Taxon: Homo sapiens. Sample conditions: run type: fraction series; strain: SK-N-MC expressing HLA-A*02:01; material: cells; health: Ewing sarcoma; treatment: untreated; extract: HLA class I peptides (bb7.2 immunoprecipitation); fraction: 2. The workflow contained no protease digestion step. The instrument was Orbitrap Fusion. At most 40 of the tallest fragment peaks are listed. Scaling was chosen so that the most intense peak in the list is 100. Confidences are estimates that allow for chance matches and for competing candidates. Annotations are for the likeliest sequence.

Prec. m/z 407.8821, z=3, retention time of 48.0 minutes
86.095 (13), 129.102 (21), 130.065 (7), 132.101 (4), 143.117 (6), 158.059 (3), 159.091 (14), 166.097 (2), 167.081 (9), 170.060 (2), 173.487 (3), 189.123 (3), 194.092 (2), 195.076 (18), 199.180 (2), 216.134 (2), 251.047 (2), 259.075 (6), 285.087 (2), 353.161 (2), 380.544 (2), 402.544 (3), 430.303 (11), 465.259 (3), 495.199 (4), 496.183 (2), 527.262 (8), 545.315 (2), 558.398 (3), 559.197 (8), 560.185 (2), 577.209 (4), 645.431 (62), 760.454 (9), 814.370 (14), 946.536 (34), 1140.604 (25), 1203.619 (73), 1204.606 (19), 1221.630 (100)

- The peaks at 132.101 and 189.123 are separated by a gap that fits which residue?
  A residue mass of 57.021, that of glycine (G), matches the observed gap of 57.022.

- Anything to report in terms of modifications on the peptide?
  Yes, specifically oxidation on M2.

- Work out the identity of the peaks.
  {"immonium L/I": 86.10, "y1": 132.10, "immonium W": 159.09, "y2": 189.12, "b2-NH3": 259.08, "y4": 430.30, "y8-NH3 2+": 465.26, "y5": 558.40, "b4-H2O": 559.20, "b4-NH3": 560.19, "b4": 577.21, "y6": 645.43, "y7": 760.45, "y8": 946.54, "p": 1221.63}

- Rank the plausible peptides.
  QM[+15.9949]WDSKKIGL [99%]

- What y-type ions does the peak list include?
  y1, y2, y4, y5, y6, y7 and y8.